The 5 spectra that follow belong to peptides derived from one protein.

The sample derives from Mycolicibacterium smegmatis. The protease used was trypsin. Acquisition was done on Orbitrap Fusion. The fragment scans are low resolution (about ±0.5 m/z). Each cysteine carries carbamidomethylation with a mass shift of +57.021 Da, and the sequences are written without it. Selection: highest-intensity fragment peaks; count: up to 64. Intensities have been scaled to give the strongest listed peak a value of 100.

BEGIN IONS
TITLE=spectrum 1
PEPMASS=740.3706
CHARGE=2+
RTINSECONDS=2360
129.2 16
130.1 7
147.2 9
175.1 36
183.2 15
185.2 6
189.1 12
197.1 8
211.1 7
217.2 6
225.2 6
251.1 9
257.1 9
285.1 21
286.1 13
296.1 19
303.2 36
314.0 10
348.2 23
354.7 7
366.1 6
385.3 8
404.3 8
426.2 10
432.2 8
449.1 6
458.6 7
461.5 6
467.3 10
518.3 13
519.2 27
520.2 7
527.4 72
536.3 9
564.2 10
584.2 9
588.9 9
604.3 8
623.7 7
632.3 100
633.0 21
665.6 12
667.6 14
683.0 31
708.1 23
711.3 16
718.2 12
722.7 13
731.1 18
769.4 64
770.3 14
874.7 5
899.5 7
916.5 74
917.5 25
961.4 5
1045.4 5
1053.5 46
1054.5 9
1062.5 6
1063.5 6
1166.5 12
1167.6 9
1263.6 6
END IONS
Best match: DTPLHFHLSEQR
Reliability: 0.99
Other possibilities: none
Peak annotations:
* 175.1 = y1
* 189.1 = a2
* 217.2 = b2
* 285.1 = y2-H2O
* 296.1 = b3-H2O
* 303.2 = y2
* 314.0 = b3
* 385.3 = y6++
* 432.2 = y3
* 518.3 = y8-H2O++
* 519.2 = y4
* 520.2 = y4 isotope
* 527.4 = y8++
* 536.3 = a5
* 564.2 = b5
* 584.2 = y9++
* 632.3 = y5
* 683.0 = y11++
* 711.3 = b6
* 769.4 = y6
* 770.3 = y6 isotope
* 899.5 = y7-NH3
* 916.5 = y7
* 917.5 = y7 isotope
* 961.4 = b8
* 1053.5 = y8
* 1054.5 = y8 isotope
* 1166.5 = y9
* 1167.6 = y9 isotope
* 1263.6 = y10

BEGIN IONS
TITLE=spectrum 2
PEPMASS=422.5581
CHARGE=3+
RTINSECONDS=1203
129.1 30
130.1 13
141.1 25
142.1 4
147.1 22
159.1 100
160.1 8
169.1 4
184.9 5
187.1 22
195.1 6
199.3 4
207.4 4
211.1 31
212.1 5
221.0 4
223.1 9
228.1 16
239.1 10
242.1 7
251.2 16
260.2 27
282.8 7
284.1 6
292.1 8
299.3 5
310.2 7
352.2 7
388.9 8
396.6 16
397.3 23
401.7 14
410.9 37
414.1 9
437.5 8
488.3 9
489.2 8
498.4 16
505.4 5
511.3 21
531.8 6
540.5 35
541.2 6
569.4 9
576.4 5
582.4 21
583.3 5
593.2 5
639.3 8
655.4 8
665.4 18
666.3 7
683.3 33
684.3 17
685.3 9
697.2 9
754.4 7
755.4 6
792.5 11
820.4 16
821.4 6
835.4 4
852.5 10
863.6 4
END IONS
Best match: DAARPADATHLK
Reliability: 0.99
Other possibilities: none
Peak annotations:
* 129.1 = y1-H2O
* 147.1 = y1
* 159.1 = a2
* 169.1 = b2-H2O
* 187.1 = b2
* 260.2 = y2
* 397.3 = y3
* 414.1 = b4
* 498.4 = y4
* 511.3 = b5
* 540.5 = y10++
* 569.4 = y5
* 582.4 = b6
* 583.3 = b6 isotope
* 697.2 = b7
* 835.4 = y8-NH3
* 852.5 = y8

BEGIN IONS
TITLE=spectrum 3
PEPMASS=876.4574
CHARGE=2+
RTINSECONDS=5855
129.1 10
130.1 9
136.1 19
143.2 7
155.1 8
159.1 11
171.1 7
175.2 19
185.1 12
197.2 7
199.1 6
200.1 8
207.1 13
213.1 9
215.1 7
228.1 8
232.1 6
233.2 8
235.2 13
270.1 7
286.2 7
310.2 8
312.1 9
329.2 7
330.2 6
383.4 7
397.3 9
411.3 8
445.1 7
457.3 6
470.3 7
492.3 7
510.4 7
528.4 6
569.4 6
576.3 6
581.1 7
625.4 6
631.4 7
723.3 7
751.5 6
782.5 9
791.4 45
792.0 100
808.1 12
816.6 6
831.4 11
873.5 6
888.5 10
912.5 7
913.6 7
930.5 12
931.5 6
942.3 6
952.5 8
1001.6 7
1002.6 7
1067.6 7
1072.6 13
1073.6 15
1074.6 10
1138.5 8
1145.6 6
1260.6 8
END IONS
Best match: AVPPDSIAAVAEWAAQR
Reliability: 0.99
Other possibilities: none
Peak annotations:
* 143.2 = a2
* 159.1 = imm. W
* 171.1 = b2
* 175.2 = y1
* 286.2 = y2-NH3
* 445.1 = y4
* 631.4 = y5
* 751.5 = b8
* 782.5 = y15-H2O++
* 791.4 = y15++
* 831.4 = y7
* 912.5 = y8-H2O
* 930.5 = y8
* 931.5 = y8 isotope
* 1001.6 = y9
* 1072.6 = y10

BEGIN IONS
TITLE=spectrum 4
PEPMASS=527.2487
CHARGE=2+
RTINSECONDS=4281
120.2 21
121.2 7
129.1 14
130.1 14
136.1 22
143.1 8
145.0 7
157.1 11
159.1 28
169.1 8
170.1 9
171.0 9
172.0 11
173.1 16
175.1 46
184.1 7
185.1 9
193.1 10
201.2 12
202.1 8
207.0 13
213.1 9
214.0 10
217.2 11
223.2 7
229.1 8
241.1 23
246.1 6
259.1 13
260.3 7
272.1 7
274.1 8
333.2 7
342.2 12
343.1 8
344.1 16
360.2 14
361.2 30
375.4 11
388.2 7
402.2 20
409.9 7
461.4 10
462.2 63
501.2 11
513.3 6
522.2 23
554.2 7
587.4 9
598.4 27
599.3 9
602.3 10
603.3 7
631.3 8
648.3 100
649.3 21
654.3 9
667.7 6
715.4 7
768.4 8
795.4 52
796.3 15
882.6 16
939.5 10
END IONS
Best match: GGGSFWTWR
Reliability: 0.99
Other possibilities: none
Peak annotations:
* 120.2 = imm. F
* 157.1 = y1-H2O
* 159.1 = imm. W
* 172.0 = b3
* 175.1 = y1
* 241.1 = b4-H2O
* 259.1 = b4
* 344.1 = y2-NH3
* 361.2 = y2
* 388.2 = b5-H2O
* 462.2 = y3
* 631.3 = y4-NH3
* 648.3 = y4
* 649.3 = y4 isotope
* 795.4 = y5
* 796.3 = y5 isotope
* 882.6 = y6
* 939.5 = y7

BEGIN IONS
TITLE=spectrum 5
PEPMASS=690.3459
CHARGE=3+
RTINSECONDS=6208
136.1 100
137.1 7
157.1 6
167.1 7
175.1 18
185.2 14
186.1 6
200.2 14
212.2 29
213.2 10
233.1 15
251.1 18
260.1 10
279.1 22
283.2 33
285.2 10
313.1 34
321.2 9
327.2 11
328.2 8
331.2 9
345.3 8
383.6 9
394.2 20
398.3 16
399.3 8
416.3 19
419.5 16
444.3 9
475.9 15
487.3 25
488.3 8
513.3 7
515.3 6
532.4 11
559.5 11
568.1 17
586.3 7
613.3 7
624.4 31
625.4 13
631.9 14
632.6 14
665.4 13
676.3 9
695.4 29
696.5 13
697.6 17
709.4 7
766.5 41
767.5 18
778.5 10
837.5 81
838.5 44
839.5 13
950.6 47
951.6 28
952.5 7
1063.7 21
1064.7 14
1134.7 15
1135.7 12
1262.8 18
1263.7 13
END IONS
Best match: YDDPNAMGAALIAAAHAAGIR
Reliability: 0.99
Other possibilities: none
Peak annotations:
* 136.1 = imm. Y
* 157.1 = y1-H2O
* 175.1 = y1
* 251.1 = a2
* 279.1 = b2
* 313.1 = y6++
* 327.2 = y3-H2O
* 345.3 = y3
* 394.2 = b3
* 398.3 = y4-H2O
* 416.3 = y4
* 419.5 = y9++
* 475.9 = y10++
* 487.3 = y5
* 488.3 = y5 isotope
* 532.4 = y11++
* 568.1 = y12++
* 624.4 = y6
* 625.4 = y6 isotope
* 631.9 = y14++
* 676.3 = b6
* 695.4 = y7
* 696.5 = y7 isotope
* 697.6 = y15++
* 766.5 = y8
* 767.5 = y8 isotope
* 837.5 = y9
* 950.6 = y10
* 951.6 = y10 isotope
* 1063.7 = y11
* 1064.7 = y11 isotope
* 1134.7 = y12
* 1135.7 = y12 isotope
* 1262.8 = y14
* 1263.7 = y14 isotope

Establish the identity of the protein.
Formiminoglutamate deiminase (hutF, A0QRN5).

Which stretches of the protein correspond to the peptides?
DAARPADATHLK (35-46), GGGSFWTWR (72-80), YDDPNAMGAALIAAAHAAGIR (129-149), AVPPDSIAAVAEWAAQR (205-221), DTPLHFHLSEQR (222-233).

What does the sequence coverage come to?
16%, that is 71 of 443 residues.